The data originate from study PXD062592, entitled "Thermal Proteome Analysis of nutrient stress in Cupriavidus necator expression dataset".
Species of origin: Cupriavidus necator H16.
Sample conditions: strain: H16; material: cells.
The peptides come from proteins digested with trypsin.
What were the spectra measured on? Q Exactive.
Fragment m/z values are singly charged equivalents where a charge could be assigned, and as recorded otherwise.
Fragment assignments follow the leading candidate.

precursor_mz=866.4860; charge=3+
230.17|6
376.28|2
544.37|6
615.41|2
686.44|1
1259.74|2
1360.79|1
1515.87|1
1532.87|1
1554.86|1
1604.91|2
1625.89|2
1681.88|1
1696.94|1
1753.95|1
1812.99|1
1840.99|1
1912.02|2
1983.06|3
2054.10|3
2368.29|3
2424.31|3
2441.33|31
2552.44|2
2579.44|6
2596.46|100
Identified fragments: no ion series assigned
Sequences that fit: unassigned